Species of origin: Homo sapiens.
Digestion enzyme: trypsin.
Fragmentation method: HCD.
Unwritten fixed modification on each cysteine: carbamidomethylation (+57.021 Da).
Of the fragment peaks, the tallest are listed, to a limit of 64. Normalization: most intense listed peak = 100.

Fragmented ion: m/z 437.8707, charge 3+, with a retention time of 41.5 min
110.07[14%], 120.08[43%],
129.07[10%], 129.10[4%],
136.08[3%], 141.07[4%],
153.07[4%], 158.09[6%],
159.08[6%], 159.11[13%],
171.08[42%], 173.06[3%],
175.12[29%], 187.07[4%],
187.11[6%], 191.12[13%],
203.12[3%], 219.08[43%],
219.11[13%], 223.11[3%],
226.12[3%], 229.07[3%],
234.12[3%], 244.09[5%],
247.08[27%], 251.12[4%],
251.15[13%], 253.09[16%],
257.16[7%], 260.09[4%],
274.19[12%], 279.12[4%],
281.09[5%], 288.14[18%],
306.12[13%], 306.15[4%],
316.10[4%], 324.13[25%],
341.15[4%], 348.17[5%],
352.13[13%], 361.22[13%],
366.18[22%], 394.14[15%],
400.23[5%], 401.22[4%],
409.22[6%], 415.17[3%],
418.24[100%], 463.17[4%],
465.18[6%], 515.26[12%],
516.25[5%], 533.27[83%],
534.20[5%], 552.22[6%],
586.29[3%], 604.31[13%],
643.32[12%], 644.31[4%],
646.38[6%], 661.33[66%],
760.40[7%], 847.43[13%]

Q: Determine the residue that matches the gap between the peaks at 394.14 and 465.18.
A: The gap equals 71.04 and corresponds to alanine (A), which has a residue mass of 71.04.

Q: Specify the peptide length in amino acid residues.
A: It contains 13 residues.

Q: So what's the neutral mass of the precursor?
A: M = (m/z − 1.00728) × 3 = 1310.590 Da.

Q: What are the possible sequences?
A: DMFASVGADGSVR
Probability correct: 0.99

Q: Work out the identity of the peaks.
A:
F immonium	120.08
int GA	129.07
int AS-H2O	141.07
y1-NH3	158.09
int AS	159.08
int SV-CO	159.11
int DG	173.06
y1	175.12
int AD	187.07
int SV	187.11
int FA-CO	191.12
a2	219.08
int FA	219.11
b2-H2O	229.07
int GAD	244.09
b2	247.08
int MF-CO	251.12
y2-NH3	257.16
int DGS	260.09
y2	274.19
int MF	279.12
int FAS-H2O	288.14
int FAS	306.15
y3	361.22
b3	394.14
y4-H2O	400.23
y4-NH3	401.22
y4	418.24
b4	465.18
y5-H2O	515.26
y5	533.27
b5-H2O	534.20
b5	552.22
y6-H2O	586.29
y6	604.31
y7-H2O	643.32
y7	661.33
y8	760.40
y9	847.43

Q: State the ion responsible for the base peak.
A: Peak at m/z 418.24, assigned y4: the last 4 residues (GSVR), charge 1+.

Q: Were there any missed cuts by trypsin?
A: The peptide contains none.

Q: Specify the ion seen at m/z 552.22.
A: m/z 552.22 is b5: the first 5 residues (DMFAS), charge 1+.

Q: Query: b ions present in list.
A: b2, b3, b4 and b5.